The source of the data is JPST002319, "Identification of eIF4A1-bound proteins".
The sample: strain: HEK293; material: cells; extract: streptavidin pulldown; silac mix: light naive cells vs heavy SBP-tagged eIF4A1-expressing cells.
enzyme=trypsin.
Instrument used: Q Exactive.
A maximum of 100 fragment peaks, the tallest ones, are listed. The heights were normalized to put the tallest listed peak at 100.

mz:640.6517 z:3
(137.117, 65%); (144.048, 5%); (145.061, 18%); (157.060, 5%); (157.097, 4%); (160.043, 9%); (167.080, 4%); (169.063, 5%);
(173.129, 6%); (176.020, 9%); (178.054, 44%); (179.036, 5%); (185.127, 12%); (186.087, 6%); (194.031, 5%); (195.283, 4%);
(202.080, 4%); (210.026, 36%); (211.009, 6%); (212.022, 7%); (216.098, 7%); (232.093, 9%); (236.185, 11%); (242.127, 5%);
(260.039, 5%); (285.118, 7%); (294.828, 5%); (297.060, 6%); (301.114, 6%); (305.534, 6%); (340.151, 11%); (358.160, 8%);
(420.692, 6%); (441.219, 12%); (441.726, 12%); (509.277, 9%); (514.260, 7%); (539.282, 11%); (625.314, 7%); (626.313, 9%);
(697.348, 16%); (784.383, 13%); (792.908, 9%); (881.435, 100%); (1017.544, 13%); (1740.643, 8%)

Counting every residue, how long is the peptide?
Residue count: 18.

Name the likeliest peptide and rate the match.
SGSSQELDVK[Label:13C(6)15N(2)]PSASPQER[Label:13C(6)15N(4)], confident

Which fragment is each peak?
145.06: b2, 185.13: y1, 216.10: internal SQ, 232.09: b3, 236.19: internal VK[Label:13C(6)15N(2)], 301.11: b4-H2O, 340.15: internal ELD-H2O, 358.16: internal ELD, 441.22: y8^2, 509.28: y9^2, 539.28: y4, 626.31: y5, 697.35: y6, 784.38: y7, 792.91: y14-NH3^2, 881.44: y8, 1017.54: y9

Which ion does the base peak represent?
m/z 881.435 is assigned as y8, that is, the last 8 residues (PSASPQER), charge 1+.

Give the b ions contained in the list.
b2 and b3.

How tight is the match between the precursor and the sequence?
The calculated value is m/z 640.6523, and the resulting error is -1.0 ppm.

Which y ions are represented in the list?
y1, y4, y5, y6, y7, y8 and y9.